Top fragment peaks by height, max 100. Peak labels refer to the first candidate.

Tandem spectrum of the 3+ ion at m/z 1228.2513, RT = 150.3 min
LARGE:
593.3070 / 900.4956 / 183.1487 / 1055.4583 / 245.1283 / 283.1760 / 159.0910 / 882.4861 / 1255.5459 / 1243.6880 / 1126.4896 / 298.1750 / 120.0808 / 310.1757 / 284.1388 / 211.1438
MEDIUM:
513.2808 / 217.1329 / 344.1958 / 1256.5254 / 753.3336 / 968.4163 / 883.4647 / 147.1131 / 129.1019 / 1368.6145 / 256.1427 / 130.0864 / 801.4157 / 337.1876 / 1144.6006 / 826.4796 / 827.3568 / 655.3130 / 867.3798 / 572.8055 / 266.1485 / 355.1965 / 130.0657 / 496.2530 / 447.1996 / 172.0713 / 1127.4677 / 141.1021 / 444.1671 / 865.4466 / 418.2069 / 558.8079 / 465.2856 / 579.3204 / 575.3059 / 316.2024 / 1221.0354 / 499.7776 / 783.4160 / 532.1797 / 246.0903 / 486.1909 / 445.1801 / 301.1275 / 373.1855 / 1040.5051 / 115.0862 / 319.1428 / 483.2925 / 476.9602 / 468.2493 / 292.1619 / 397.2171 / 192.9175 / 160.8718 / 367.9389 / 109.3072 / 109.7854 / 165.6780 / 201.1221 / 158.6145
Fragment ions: y1 +K 147.11; y2 +Y 310.18; y3 +W 496.25; y4 +P 593.31; y5 +C[Carbamidomethyl] 753.33; y6 +N 867.38; y7 +T 968.42; y8 +S 1055.46; y9 +A 1126.49; y10 +E 1255.55; y11 +I 1368.61; b4 418.21; b7 +PK[Carbamidomethyl]T 801.42; b8 +V 900.50; b10 +PF 1144.60; b10++ 572.81; b11 +V 1243.69; y1-NH3 130.09; y2-H2O 292.16; b7-H2O 783.42; b8-H2O 882.49; b8-NH3 883.46; a2 129.10; int(NG) 172.07; int(PI-CO) 183.15; int(TV) 201.12; int(PI) 211.14; int(PF-CO) 217.13; int(PF) 245.13; int(NM) 246.09; int(PW-CO) 256.14; int(PK[Carbamidomethyl]) 283.18; int(PW) 284.14; int(TVP) 298.18; int(WN) 301.13; int(VPF) 344.20; int(PISG) 355.20; int(NPK[Carbamidomethyl]) 397.22; int(C[Carbamidomethyl]PW) 444.17; int(SGWN) 445.18; int(PWY) 447.20; int(PK[Carbamidomethyl]TV) 483.29; int(PISGWN) 655.31; imm. F 120.08; imm. W 159.09
Suggested sequence: VGFNPK[Carbamidomethyl]TVPFVPISGWNGDNMIEASTNC[Carbamidomethyl]PWYK (medium)
Measured neutral mass: 3681.732 Da

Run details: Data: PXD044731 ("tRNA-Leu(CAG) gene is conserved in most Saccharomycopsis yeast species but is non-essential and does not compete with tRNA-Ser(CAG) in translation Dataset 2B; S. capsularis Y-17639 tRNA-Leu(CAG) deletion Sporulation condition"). Sample from Saccharomycopsis capsularis. Conditions of this sample: strain: NRRL Y-17639; genotype: tRNA-Leu(CAG) deletion; material: cells; treatment: sporulation condition; medium: YM agar; time: 24 days at 25 °C. Proteolysis was carried out with trypsin. Acquisition: HCD on Q Exactive.